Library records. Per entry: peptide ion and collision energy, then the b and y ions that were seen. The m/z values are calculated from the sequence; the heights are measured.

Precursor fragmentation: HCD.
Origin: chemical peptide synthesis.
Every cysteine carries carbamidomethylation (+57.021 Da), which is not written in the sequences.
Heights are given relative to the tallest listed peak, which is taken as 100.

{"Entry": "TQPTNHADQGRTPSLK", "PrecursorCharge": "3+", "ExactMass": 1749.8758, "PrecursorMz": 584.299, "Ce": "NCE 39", "masses": [147.113,230.114,443.759,444.282,605.320,662.342,712.866,758.452,761.392,886.510,1001.537,1072.575,1209.633], "heights": [100,69,19,28,34,36,37,32,64,62,46,81,26], "ion": ["y1","b2","y8²⁺","y4","y11²⁺","y12²⁺","y13²⁺","y7","y14²⁺","y8","y9","y10","y11"]}

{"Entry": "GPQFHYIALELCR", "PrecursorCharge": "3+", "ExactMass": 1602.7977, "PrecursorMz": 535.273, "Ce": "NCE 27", "masses": [155.081,168.078,175.119,224.620,283.140,284.137,289.142,335.150,345.684,365.669,381.202,422.211,430.208,437.744,448.234,457.730,514.272,519.276,567.267,577.276,578.793,587.805,635.335,661.340,690.360,715.350,725.369,730.331,761.397,773.895,843.415,874.482,914.452,1027.536,1037.545,1156.579,1174.604], "heights": [10,1,8,3,3,2,2,17,15,7,3,13,1,1,58,18,7,1,10,100,5,12,2,16,59,1,15,15,70,1,14,10,36,7,7,3,1], "ion": ["b2","y2²⁺","y1","y3²⁺","b3","b5²⁺","y4²⁺","y2","y5²⁺","b6²⁺","y6²⁺","b7²⁺","b4","y7²⁺","y3","b8²⁺","b9²⁺","y8²⁺","b5","y4","b10²⁺","y9²⁺","b11²⁺","y10²⁺","y5","b12²⁺","y11²⁺","b6","y6","y12²⁺","b7","y7","b8","b9","y8","b10","y9"]}

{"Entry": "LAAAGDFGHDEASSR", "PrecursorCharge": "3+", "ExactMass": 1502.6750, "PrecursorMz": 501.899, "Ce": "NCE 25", "masses": [175.119,185.128,256.166,262.151,327.203,349.183,384.224,401.178,420.220,429.689,499.251,503.223,542.738,549.263,560.736,589.247,624.766,660.284,664.290,665.289,695.803,801.349,858.370,1005.438,1120.465,1177.487,1248.524], "heights": [1,23,7,1,1,1,1,1,1,1,1,8,1,1,3,28,28,100,3,1,35,1,2,1,1,1,1], "ion": ["y1","b2","b3","y2","b4","y3","b5","y7²⁺","y4","y8²⁺","b6","y9²⁺","b11²⁺","y5","y10²⁺","y11²⁺","y12²⁺","y13²⁺","y6","b14²⁺","y14²⁺","y7","y8","y9","y10","y11","y12"]}

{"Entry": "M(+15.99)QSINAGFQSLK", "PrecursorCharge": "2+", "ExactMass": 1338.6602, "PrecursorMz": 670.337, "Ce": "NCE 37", "masses": [147.113,260.197,276.101,347.229,363.133,475.287,476.217,622.356,661.297,679.377,750.414,864.457,977.541,1064.573,1192.632], "heights": [44,23,100,62,40,35,1,23,2,57,40,55,20,34,2], "ion": ["y1","y2","b2","y3","b3","y4","b4","y5","b6","y6","y7","y8","y9","y10","y11"]}

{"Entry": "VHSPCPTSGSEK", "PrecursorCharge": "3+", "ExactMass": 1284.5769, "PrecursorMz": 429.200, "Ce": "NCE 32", "masses": [147.113,211.113,237.135,254.124,276.155,291.129,324.167,339.655,353.174,363.187,390.179,420.209,421.219,433.190,433.695,481.716,507.241,581.250,608.289,705.341,779.350,865.372], "heights": [25,1,100,2,12,5,78,1,26,15,30,28,8,1,1,1,88,34,40,53,1,1], "ion": ["y1","b4²⁺","b2","y5²⁺","y2","b5²⁺","b3","b6²⁺","y7²⁺","y3","b7²⁺","y4","b4","y8²⁺","b8²⁺","y9²⁺","y5","b5","y6","y7","b7","y8"]}

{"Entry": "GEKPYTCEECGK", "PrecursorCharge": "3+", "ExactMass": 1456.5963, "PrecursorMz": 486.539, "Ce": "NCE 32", "masses": [147.113,187.071,204.134,315.166,364.165,391.644,412.219,493.208,572.226,575.282,622.250,636.273,676.330,782.281,883.328,1143.445], "heights": [28,44,41,10,81,22,14,78,25,57,100,63,33,77,21,14], "ion": ["y1","b2","y2","b3","y3","y6²⁺","b4","y4","y9²⁺","b5","y5","y10²⁺","b6","y6","y7","y9"]}